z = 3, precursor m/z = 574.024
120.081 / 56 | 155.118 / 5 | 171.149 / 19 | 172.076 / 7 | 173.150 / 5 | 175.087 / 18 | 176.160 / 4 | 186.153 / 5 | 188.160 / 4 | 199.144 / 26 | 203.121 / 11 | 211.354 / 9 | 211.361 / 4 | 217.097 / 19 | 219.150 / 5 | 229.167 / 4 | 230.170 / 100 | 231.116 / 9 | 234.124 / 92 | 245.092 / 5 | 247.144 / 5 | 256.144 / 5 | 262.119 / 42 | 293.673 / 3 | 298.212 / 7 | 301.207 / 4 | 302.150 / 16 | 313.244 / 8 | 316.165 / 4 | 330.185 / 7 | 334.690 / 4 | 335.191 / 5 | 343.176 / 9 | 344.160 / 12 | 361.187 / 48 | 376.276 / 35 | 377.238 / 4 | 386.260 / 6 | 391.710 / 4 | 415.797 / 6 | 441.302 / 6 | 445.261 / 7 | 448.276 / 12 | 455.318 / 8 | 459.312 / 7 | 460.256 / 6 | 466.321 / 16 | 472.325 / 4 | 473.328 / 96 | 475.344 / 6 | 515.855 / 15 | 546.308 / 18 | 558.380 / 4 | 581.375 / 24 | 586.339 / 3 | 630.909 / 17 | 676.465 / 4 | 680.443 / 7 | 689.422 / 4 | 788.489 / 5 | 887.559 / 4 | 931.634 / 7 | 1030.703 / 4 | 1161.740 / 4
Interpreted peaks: 376.276 (y1+ +K(+229.16)), 473.328 (y2+ +P), 415.797 (y3++ +K(+229.16)), 931.634 (y4+ +T), 466.321 (y4++), 1030.703 (y5+ +V), 515.855 (y5++), 1161.740 (y6+ +M), 581.375 (y6++), 630.909 (y7++ +V), 680.443 (y8++ +V), 262.119 (b2+ +NF), 361.187 (b3+ +V), 460.256 (b4+ +V), 455.318 (y2-H2O+), 245.092 (b2-NH3+), 343.176 (b3-H2O+), 344.160 (b3-NH3+), 234.124 (a2+), 171.149 (VV-CO internal), 199.144 (VV internal), 203.121 (VM-CO internal), 219.150 (FV-CO internal), 231.116 (VM internal), 247.144 (FV internal), 298.212 (VVV internal), 330.185 (VVM internal), 441.302 (TK(+229.16)-H2O internal), 459.312 (TK(+229.16) internal), 558.380 (VTK(+229.16) internal), 689.422 (MVTK(+229.16) internal), 120.081 (imm. F), 230.170 (whole tag)
Assignment: NFVVVMVTK(+229.16)PK(+229.16)
Est. probability: 99%
Mods: a TMT 6/10/11-plex tag on K9 and a TMT 6/10/11-plex tag on K11 | Molecular formula: C75[13C]8H140N16[15N]2O18S | Intensity explained: 77% | Bonds covered: 9 of 10 | Protein: UV excision repair protein RAD23 homolog B (Rad23b, P54728) | Location: 68-78 | Precursor neutral mass: 1719.050 Da | Residues whose order the peaks leave open: N1-F2

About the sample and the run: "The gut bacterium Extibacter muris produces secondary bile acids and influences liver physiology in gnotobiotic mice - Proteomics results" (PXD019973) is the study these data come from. Species of origin: Mus musculus. Experimental condition: material: liver. Digestion: trypsin. Spectra from Q Exactive HF.